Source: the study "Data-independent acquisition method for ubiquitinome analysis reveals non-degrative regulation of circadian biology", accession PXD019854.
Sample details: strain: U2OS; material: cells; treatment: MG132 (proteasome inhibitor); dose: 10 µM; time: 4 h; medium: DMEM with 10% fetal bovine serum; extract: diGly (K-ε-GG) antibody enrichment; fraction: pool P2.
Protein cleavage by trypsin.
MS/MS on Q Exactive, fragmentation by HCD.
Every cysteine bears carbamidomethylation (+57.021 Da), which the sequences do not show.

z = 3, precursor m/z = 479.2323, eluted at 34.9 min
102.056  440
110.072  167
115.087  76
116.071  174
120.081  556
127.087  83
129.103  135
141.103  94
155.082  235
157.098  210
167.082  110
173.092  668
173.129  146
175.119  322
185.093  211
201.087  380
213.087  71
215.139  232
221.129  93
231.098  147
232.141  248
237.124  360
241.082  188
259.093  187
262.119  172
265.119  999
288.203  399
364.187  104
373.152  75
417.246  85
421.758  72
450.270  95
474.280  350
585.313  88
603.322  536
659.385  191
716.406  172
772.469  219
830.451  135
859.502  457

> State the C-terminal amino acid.
R, arginine.

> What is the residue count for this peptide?
Residues: 11.

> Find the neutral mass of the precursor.
The value is 1434.675 Da, the product of (m/z − 1.00728) and 3.

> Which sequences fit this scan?
AEEEFNIEK[+114.0429]GR
Probability correct: 0.99

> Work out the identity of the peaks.
173.092 [a2], 120.081 [imm. F], 603.322 [y4], 102.056 [imm. E], 201.087 [b2], 474.280 [y3], 175.119 [y1], 232.141 [y2], 716.406 [y5], 830.451 [y6], 585.313 [y4-H2O]

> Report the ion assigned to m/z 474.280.
m/z: 474.280 | Ion: y3 | Description: the last 3 residues (KGR), charge 1+

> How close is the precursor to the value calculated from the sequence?
Calc. m/z 479.2319, error +0.8 ppm.

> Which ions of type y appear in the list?
y1, y2, y3, y4, y5 and y6.